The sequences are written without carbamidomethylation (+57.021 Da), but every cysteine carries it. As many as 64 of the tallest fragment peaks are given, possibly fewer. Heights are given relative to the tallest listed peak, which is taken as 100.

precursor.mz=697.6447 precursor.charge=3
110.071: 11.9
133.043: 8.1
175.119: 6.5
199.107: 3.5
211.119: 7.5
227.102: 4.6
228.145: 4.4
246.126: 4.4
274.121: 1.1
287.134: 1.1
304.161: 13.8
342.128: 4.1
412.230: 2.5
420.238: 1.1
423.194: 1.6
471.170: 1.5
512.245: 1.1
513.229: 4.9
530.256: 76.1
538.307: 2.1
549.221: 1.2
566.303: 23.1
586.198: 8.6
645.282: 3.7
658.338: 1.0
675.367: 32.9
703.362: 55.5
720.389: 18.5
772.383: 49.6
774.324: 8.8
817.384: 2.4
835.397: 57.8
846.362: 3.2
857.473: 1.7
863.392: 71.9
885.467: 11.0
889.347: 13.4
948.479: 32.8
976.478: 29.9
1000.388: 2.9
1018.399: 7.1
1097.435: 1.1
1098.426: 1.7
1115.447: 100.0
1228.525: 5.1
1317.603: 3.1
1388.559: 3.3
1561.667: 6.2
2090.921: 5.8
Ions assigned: immonium H at 110.071, immonium C(cam) at 133.043, y1 at 175.119, int. PE-CO at 199.107, b2-NH3 at 211.119, int. PE at 227.102, b2 at 228.145, int. CL-CO at 246.126, int. CL at 274.121, y2-NH3 at 287.134, y2 at 304.161, int. PED at 342.128, b4 at 412.230, b8-H2O^2 at 423.194, int. PEDE at 471.170, y4-H2O at 512.245, y4-NH3 at 513.229, y4 at 530.256, a6 at 538.307, y9-H2O^2 at 549.221, b6 at 566.303, int. PEDED at 586.198, y5 at 645.282, a7 at 675.367, b7 at 703.362, y6 at 774.324, a8 at 835.397, b8-NH3 at 846.362, b8 at 863.392, y7 at 889.347, a9 at 948.479, b9 at 976.478, y8-H2O at 1000.388, y8 at 1018.399, y9-H2O at 1097.435, y9-NH3 at 1098.426, y9 at 1115.447, y10 at 1228.525, b12 at 1317.603, y11 at 1388.559, b14 at 1561.667, prec at 2090.921
Candidate: ARPSPGHCLPEDEDPEER (prob. 99%)
PTMs: only the fixed ones
Precursor mass error: -0.0 ppm
Intensity explained: 88%
Bond coverage: 13 of 17

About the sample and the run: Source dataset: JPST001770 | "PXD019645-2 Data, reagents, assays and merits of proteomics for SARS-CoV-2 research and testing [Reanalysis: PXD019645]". Proteolytic enzyme: trypsin. The data come from Orbitrap Fusion Lumos.